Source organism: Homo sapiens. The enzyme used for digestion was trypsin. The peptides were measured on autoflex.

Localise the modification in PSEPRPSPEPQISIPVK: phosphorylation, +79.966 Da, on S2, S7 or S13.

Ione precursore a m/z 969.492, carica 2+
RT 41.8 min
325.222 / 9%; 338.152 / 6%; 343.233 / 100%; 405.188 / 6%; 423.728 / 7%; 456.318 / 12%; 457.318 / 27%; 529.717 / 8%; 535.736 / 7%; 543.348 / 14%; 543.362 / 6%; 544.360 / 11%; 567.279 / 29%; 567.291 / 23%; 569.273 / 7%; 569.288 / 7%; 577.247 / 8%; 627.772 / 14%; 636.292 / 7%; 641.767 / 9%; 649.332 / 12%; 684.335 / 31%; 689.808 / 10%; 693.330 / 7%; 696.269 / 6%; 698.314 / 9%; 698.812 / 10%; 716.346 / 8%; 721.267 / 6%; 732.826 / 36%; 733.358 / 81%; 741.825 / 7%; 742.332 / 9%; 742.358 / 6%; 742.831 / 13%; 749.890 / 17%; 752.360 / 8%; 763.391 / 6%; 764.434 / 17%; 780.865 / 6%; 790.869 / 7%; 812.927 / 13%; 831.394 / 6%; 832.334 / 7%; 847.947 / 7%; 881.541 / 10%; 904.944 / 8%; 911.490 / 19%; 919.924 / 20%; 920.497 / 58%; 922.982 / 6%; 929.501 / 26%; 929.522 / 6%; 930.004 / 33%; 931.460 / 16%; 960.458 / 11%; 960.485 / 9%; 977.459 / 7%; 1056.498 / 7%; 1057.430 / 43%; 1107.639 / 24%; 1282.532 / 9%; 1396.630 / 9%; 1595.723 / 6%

Placement on S7 fits b5+ at 567.291 and y14++ at 812.927; placement on S2 does not. The assignment to S7 agrees with y5+ at 543.348, b9+ at 1057.430 and y10+ at 1107.639, while the assignment to S13 does not. Position of the modification: S7. Written out: PSEPRPS[+79.9663]PEPQISIPVK.

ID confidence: 99%
Assigned peaks: 343.233 = y3+; 733.358 = b7-H3PO4+; 920.497 = prec-H3PO4++; 1057.430 = b9+; 732.826 = b13-H2O++; 1107.639 = y10+; 567.291 = b5+; 543.348 = y5+; 742.831 = b13++ 2nd isotope; 812.927 = y14++; 456.318 = y4+; 649.332 = b12-H3PO4++; 689.808 = b12-NH3++; 698.812 = b12++ isotope; 881.541 = y8+; 742.332 = b13++ isotope; 641.767 = b11++; 698.314 = b12++; 325.222 = y3-H2O+; 960.485 = prec-H2O++; 1282.532 = b11+; 1056.498 = b10-H3PO4+; 741.825 = b13++; 1595.723 = b14+